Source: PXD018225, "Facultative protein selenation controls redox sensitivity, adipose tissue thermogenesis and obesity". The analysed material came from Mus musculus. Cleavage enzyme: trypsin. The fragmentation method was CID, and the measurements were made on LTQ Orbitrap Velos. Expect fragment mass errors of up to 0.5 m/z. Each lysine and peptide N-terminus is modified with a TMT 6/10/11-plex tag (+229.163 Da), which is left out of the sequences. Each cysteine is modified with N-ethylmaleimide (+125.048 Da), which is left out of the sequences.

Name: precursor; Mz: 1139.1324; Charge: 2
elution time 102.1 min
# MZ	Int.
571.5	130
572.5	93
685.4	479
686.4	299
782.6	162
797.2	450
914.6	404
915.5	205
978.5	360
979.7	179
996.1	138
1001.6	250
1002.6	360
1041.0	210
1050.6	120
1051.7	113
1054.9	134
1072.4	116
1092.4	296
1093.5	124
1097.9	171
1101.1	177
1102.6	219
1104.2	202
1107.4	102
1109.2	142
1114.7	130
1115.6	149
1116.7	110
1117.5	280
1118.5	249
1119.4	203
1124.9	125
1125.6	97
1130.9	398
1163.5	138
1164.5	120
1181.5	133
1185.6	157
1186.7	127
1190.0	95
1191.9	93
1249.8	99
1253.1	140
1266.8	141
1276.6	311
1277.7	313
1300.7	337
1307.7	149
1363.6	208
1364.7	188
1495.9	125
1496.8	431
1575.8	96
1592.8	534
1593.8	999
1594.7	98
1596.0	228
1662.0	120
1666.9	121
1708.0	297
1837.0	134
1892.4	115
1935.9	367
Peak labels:
b2 571.5
b3 685.4
b4 782.6
y15(2+) 797.2
y8 914.6
y8+i 915.5
b6 978.5
y9 1001.6
b7 1092.4
b7+i 1093.5
y10 1114.7
precursor-NH3(2+) 1130.9
b8 1163.5
b8+i 1164.5
y11 1185.6
y11+i 1186.7
b9 1276.6
b9+i 1277.7
b10 1363.6
b10+i 1364.7
y14 1495.9
y15-NH3 1575.8
y15 1592.8
Match: LCNPPVNAISPTVITEVR
Confidence in the match: good, 90%
Runners-up: n/a
Theoretical neutral mass: 2276.2401 Da | Share of listed intensity explained: 41% | Backbone bonds with an ion: 8 of 17 | Source protein: Peroxisomal bifunctional enzyme (Ehhadh, Q9DBM2) | Location: 16-33 | Neutral mass: 2276.250 Da | Residues the ladder does not order: L1-C2, P5-V6, P11-R18